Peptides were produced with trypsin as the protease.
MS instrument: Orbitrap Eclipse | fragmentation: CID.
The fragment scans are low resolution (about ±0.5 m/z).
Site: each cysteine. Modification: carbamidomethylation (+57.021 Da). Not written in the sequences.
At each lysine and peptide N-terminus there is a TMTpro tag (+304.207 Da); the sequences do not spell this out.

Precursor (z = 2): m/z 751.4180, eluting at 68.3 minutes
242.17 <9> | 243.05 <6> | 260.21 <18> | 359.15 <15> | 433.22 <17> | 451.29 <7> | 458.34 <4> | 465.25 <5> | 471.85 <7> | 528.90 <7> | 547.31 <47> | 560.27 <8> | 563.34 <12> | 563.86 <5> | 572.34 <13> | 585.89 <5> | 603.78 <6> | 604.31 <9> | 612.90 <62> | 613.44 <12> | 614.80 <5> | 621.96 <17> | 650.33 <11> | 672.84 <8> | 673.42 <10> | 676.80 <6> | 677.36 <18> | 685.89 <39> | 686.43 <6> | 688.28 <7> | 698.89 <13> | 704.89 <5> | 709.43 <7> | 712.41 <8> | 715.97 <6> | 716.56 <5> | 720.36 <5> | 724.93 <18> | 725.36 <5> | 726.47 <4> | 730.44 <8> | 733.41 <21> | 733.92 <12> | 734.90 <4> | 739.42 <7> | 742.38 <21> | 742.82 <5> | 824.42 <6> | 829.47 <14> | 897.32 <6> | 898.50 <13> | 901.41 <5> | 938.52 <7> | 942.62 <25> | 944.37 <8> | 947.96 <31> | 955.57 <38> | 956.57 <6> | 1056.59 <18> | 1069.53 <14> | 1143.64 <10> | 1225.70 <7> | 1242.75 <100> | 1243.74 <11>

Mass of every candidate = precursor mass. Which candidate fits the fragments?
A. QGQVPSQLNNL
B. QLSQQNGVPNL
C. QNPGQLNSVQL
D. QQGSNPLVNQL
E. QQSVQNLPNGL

Answer: C

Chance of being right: 99%
Peaks accounted for: {"242.17": "y2-H2O", "260.21": "y2", "359.15": "y3", "433.22": "b1", "547.31": "b2", "560.27": "y5", "673.42": "y6", "742.38": "precursor-H2O^2", "829.47": "b5", "938.52": "y9-NH3", "942.62": "b6", "955.57": "y9", "956.57": "y9 isotope", "1056.59": "b7", "1069.53": "y10", "1143.64": "b8", "1225.70": "b9-NH3", "1242.75": "b9", "1243.74": "b9 isotope"}